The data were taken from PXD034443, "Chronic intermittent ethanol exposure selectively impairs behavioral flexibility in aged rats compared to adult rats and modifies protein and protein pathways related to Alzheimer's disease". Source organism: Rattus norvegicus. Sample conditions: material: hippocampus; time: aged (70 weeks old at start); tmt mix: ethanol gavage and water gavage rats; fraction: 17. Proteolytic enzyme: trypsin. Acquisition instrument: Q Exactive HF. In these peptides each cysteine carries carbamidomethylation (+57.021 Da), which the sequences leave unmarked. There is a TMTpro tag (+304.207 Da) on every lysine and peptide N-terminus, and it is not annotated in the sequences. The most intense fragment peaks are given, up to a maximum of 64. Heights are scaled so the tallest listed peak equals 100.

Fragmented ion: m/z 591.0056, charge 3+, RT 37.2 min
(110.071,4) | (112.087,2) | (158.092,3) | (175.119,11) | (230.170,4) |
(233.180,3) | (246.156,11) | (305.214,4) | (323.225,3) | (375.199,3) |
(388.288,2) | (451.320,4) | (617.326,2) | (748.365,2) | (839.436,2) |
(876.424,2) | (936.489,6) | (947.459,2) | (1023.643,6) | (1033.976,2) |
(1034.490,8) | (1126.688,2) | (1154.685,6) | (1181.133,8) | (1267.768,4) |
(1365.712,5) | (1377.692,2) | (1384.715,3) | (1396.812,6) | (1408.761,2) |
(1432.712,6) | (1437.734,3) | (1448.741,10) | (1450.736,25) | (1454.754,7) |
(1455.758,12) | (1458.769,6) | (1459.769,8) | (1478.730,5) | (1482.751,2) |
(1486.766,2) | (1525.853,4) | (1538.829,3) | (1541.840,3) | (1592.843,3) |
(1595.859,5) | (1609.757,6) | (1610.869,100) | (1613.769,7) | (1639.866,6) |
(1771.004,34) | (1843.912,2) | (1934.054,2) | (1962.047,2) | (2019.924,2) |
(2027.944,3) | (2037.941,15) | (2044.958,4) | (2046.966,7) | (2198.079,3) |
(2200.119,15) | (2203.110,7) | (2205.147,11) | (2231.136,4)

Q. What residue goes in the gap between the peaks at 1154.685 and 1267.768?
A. A difference of 113.083 is observed; it matches leucine or isoleucine (L/I), residue mass 113.084.

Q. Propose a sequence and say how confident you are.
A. KSAQMLEEAR (near certain)

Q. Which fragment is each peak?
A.
m/z 112.087: immonium R-17
m/z 158.092: y1-17
m/z 175.119: y1
m/z 246.156: y2
m/z 305.214: intact tag
m/z 375.199: y3
m/z 617.326: y5
m/z 748.365: y6
m/z 876.424: y7
m/z 947.459: y8
m/z 1023.643: b4
m/z 1034.490: y9
m/z 1126.688: a5
m/z 1154.685: b5
m/z 1267.768: b6
m/z 1396.812: b7
m/z 1525.853: b8
m/z 1771.004: p

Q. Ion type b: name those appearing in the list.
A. b4, b5, b6, b7 and b8.